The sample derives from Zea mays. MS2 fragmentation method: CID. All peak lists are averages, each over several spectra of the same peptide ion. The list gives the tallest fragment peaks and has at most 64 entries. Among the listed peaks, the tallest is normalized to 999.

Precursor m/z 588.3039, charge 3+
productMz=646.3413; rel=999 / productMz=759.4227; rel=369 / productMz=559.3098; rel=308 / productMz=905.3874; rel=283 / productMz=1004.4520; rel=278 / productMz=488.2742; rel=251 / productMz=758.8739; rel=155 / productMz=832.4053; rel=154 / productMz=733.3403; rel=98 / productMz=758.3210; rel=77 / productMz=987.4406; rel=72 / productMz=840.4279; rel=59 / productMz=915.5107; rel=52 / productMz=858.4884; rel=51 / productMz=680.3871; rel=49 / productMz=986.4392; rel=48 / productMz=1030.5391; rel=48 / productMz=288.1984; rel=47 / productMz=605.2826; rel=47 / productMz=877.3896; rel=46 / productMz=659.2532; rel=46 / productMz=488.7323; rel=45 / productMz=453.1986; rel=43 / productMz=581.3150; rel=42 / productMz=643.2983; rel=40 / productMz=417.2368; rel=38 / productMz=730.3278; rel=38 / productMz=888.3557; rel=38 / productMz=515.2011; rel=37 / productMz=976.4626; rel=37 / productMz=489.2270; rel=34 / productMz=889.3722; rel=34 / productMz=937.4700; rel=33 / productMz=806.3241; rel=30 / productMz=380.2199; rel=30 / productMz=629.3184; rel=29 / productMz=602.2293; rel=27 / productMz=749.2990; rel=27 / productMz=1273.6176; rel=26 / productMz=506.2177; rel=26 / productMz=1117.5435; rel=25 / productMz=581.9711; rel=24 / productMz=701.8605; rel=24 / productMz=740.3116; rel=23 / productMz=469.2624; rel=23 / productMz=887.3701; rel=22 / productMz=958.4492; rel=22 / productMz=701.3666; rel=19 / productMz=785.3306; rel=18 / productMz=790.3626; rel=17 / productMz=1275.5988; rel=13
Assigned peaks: 288.1984: y2, 380.2199: y7²⁺, 417.2368: y3, 453.1986: b8²⁺, 488.2742: y4, 506.2177: int. FDKD, 559.3098: y5, 605.2826: b5, 629.3184: y6-NH3, 646.3413: y6, 701.3666: y13²⁺, 701.8605: y13²⁺ 13C, 733.3403: b6, 758.8739: y14²⁺, 759.4227: y7, 832.4053: y15²⁺, 858.4884: y8, 877.3896: a8, 887.3701: b8-H2O, 888.3557: b8-NH3, 889.3722: b8-NH3 13C, 905.3874: b8, 915.5107: y9, 976.4626: a9, 986.4392: b9-H2O, 1004.4520: b9, 1030.5391: y10, 1117.5435: b10, 1273.6176: y12, 1275.5988: b12
Call: VFDKDQN[+0.9840]GVISAAELR - secure, 99%
PTMs: deamidation on N7; Molecular formula: C76H123N21O27; Share of listed intensity explained: 82%; Bonds covered: 14 of 15; Order taken from the database: L15-R16